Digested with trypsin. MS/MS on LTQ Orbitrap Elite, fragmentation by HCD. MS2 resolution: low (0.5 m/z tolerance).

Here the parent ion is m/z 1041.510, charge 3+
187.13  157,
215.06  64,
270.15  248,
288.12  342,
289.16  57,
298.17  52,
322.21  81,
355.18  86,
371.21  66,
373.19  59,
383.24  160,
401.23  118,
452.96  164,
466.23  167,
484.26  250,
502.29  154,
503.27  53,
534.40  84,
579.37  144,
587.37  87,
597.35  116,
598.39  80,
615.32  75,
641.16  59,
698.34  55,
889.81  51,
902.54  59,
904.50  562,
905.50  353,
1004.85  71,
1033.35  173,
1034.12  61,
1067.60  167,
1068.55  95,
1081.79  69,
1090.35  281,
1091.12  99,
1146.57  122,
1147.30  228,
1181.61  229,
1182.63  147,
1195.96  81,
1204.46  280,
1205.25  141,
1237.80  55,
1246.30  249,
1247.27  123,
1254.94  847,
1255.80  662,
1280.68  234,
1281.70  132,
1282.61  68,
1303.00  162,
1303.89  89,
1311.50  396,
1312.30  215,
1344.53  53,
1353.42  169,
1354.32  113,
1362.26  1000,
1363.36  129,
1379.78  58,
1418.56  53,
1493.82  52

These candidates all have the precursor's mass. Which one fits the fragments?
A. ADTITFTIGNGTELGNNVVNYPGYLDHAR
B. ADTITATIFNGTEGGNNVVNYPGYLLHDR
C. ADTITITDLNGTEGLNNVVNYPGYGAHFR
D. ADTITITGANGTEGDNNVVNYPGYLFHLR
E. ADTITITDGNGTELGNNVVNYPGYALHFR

Final answer: C, ADTITITDLNGTEGLNNVVNYPGYGAHFR. Totals of matched b and y ions: 11 for A, 7 for B, 25 for C, 12 for D and 12 for E.

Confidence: 99%
Fragment ions:
* 1254.94 = y23++
* 904.50 = y8+
* 1311.50 = y24++
* 905.50 = y8+ isotope
* 288.12 = b3+
* 1090.35 = y20++
* 1204.46 = y22++
* 484.26 = b5-H2O+
* 270.15 = b3-H2O+
* 1280.68 = y11+
* 1181.61 = y10+
* 1033.35 = y19++
* 1067.60 = y9+
* 452.96 = y8++
* 383.24 = b4-H2O+
* 187.13 = b2+
* 502.29 = b5+
* 1182.63 = y10+ isotope
* 1281.70 = y11+ isotope
* 1146.57 = y21++
* 401.23 = b4+
* 597.35 = b6-H2O+
* 1068.55 = y9+ isotope
* 587.37 = y5+
* 534.40 = y9++
* 322.21 = y2+
* 615.32 = b6+
* 1004.85 = y18++
* 641.16 = y11++
* 373.19 = a4+
* 1379.78 = y12+
* 698.34 = b7-H2O+
* 1418.56 = y26++
* 503.27 = b5+ isotope
* 1493.82 = y13+
* 889.81 = y16++